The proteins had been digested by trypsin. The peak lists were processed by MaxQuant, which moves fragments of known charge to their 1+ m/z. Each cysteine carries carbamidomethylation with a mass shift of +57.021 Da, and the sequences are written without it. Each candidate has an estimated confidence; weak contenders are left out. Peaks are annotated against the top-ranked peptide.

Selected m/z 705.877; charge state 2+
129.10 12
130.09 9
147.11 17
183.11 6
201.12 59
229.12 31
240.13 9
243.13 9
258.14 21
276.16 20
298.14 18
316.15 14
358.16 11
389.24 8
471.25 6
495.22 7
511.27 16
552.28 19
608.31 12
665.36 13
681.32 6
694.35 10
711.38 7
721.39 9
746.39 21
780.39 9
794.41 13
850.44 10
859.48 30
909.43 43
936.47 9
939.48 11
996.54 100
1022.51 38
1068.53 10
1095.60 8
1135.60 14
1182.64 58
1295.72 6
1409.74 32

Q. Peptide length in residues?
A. 12 residues long.

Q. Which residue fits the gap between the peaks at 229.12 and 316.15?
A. The residue matching the gap of 87.03 is serine (S), residue mass 87.03.

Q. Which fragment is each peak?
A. y1-H2O = 129.10; y1-NH3 = 130.09; y1 = 147.11; a2 = 201.12; b2 = 229.12; int(EI) = 243.13; y2-H2O = 258.14; y2 = 276.16; b3-H2O = 298.14; b3 = 316.15; int(IDE) = 358.16; y3 = 389.24; int(IDEI) = 471.25; int(HIDE) = 495.22; b5 = 552.28; b6 = 665.36; y6 = 746.39; b7 = 780.39; y7 = 859.48; b8 = 909.43; y8 = 996.54; b9 = 1022.51; y9 = 1095.60; b10 = 1135.60; y10 = 1182.64; y11 = 1295.72

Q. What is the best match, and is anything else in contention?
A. DISVHIDEIIEK
Match probability: 99%
Other contenders: none